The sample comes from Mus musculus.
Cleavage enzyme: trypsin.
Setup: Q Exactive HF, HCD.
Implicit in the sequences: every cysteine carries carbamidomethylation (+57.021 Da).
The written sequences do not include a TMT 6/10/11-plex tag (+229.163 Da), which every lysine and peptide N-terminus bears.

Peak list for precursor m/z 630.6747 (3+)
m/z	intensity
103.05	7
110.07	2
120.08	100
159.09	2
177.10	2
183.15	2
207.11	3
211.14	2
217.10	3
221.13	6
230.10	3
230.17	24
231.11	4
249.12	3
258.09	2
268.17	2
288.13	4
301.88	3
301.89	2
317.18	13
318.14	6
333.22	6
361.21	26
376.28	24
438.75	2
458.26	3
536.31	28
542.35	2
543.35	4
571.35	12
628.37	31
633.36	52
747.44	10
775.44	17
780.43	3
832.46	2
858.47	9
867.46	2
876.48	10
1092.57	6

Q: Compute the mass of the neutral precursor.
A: That works out to 1889.002 Da: (m/z − 1.00728) × 3.

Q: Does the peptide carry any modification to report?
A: Nope.

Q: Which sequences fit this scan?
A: MPLGFTFSFPCK (99%)

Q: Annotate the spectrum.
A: 120.08 = imm F | 633.36 = y3 | 628.37 = b4 | 536.31 = y2 | 361.21 = b1 | 376.28 = y1 | 230.17 = cleaved tag | 775.44 = b5 | 317.18 = y3(2+) | 571.35 = b3 | 747.44 = a5 | 876.48 = b6 | 858.47 = b6-H2O | 333.22 = a1 | 221.13 = int FT-CO | 1092.57 = b8-H2O | 543.35 = a3 | 231.11 = int FT-H2O | 780.43 = y4 | 458.26 = b2 | 230.10 = int PC-CO | 249.12 = int FT | 268.17 = int PLG | 258.09 = int PC | 867.46 = y5 | 211.14 = int PL | 183.15 = int PL-CO